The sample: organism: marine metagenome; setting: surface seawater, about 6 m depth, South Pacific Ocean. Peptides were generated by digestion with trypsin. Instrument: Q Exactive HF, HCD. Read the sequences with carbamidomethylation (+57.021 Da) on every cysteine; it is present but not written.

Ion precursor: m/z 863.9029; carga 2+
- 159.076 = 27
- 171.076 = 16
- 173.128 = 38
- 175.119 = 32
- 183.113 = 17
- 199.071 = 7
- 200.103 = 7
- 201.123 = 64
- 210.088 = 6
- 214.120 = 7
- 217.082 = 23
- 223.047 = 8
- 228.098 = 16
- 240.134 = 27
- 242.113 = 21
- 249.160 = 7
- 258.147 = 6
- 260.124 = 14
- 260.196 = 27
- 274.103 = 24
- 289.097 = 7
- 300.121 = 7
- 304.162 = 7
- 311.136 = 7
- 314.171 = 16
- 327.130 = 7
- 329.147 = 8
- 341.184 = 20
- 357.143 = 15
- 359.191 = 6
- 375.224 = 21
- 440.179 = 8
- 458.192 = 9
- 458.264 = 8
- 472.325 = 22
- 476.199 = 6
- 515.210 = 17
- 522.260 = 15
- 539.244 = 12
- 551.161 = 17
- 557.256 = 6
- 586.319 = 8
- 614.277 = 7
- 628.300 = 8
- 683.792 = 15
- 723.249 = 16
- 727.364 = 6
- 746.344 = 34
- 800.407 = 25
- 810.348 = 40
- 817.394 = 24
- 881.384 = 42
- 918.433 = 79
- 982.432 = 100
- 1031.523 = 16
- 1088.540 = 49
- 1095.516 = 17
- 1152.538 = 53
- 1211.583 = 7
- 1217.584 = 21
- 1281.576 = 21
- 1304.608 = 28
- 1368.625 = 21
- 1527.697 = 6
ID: VTGTSEGITACQM[+15.9949]DIK
Match confidence: high
Mods: oxidation on M13 | Molecular formula: C69H119N19O28S2 | Calculated mass: 1725.7913 Da | Intensity explained: 72% | Backbone bonds with an ion: 12 of 15 | Measured neutral mass: 1725.791 Da
Peak assignments:
- 159.076 = 27 "int. TG"
- 171.076 = 16 "unknown"
- 173.128 = 38 "a2"
- 175.119 = 32 "unknown"
- 183.113 = 17 "b2-H2O"
- 199.071 = 7 "int. SE-H2O"
- 200.103 = 7 "unknown"
- 201.123 = 64 "b2"
- 210.088 = 6 "unknown"
- 214.120 = 7 "unknown"
- 217.082 = 23 "int. SE"
- 223.047 = 8 "unknown"
- 228.098 = 16 "unknown"
- 240.134 = 27 "b3-H2O"
- 242.113 = 21 "int. TGT-H2O"
- 249.160 = 7 "unknown"
- 258.147 = 6 "b3"
- 260.124 = 14 "int. TGT"
- 260.196 = 27 "y2"
- 274.103 = 24 "int. SEG"
- 289.097 = 7 "int. CQ"
- 300.121 = 7 "unknown"
- 304.162 = 7 "unknown"
- 311.136 = 7 "unknown"
- 314.171 = 16 "unknown"
- 327.130 = 7 "unknown"
- 329.147 = 8 "unknown"
- 341.184 = 20 "b4-H2O"
- 357.143 = 15 "unknown"
- 359.191 = 6 "b4"
- 375.224 = 21 "y3"
- 440.179 = 8 "unknown"
- 458.192 = 9 "unknown"
- 458.264 = 8 "y4-CH4SO"
- 472.325 = 22 "unknown"
- 476.199 = 6 "unknown"
- 515.210 = 17 "unknown"
- 522.260 = 15 "y4"
- 539.244 = 12 "unknown"
- 551.161 = 17 "int. CQM[+15.9949]D"
- 557.256 = 6 "b6-H2O"
- 586.319 = 8 "y5-CH4SO"
- 614.277 = 7 "b7-H2O"
- 628.300 = 8 "unknown"
- 683.792 = 15 "unknown"
- 723.249 = 16 "unknown"
- 727.364 = 6 "b8-H2O"
- 746.344 = 34 "y6-CH4SO"
- 800.407 = 25 "unknown"
- 810.348 = 40 "y6"
- 817.394 = 24 "unknown"
- 881.384 = 42 "y7"
- 918.433 = 79 "y8-CH4SO"
- 982.432 = 100 "y8"
- 1031.523 = 16 "y9-CH4SO"
- 1088.540 = 49 "y10-CH4SO"
- 1095.516 = 17 "y9"
- 1152.538 = 53 "y10"
- 1211.583 = 7 "unknown"
- 1217.584 = 21 "y11-CH4SO"
- 1281.576 = 21 "y11"
- 1304.608 = 28 "y12-CH4SO"
- 1368.625 = 21 "unknown"
- 1527.697 = 6 "unknown"